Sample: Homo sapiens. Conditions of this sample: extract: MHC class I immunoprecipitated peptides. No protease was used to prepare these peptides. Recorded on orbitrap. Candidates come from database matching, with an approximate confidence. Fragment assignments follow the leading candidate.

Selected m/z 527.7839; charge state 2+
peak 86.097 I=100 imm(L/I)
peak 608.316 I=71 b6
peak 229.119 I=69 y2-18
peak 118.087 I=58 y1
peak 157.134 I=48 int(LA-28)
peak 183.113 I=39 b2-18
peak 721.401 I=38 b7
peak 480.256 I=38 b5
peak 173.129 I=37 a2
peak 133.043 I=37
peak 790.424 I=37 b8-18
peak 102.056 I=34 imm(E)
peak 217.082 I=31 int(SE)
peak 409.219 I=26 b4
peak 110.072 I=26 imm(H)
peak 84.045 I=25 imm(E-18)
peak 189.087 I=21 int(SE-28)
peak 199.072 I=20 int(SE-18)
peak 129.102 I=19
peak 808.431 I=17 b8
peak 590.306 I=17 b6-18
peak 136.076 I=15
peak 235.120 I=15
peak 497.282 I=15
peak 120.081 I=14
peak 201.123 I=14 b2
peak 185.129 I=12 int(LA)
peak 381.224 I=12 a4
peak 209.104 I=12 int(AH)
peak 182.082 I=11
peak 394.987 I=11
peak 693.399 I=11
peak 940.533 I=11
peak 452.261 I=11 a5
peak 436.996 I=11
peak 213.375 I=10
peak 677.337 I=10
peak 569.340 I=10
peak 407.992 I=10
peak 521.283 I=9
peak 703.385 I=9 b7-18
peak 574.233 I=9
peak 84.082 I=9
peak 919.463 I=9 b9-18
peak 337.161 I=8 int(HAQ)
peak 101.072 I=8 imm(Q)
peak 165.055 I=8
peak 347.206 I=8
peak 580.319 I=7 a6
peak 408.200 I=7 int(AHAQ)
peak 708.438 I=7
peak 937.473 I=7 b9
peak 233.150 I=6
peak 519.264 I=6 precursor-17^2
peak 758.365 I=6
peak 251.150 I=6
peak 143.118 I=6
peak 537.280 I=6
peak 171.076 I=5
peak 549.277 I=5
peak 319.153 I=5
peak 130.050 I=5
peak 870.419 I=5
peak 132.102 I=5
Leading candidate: SLAHAQLSEV
Reliability: high, 99%
Modified residues: none; Formula: C45H75N13O16; Precursor error: +7.4 ppm; Cleavages seen: 7 of 9; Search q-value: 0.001; Precursor neutral mass: 1053.553 Da